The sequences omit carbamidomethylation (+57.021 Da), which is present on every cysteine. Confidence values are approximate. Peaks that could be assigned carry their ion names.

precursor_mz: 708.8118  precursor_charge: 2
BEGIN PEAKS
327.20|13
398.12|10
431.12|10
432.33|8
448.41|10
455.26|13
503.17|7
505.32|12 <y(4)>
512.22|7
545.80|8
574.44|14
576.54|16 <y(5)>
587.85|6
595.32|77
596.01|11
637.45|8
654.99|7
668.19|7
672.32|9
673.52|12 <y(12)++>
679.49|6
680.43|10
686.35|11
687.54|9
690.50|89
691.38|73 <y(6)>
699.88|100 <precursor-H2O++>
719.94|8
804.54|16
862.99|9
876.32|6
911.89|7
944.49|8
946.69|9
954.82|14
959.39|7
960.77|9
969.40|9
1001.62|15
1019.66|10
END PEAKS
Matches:
#1 ATDAETHDAMQAR 90%
Mods: none | Elemental formula: C55H89N19O23S | Monoisotopic mass: 1415.6099 Da | Error: -0.6 ppm | Matched intensity: 31% | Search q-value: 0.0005 | Measured neutral mass: 1415.609 Da

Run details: Sample origin: Verticillium longisporum. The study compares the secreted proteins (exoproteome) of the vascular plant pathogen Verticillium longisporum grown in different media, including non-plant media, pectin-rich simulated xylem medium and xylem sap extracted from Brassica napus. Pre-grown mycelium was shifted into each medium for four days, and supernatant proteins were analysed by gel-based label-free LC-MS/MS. The proteins underwent trypsin digestion. Acquired on LTQ Orbitrap Velos with CID. The fragment scans are low resolution (about ±0.5 m/z).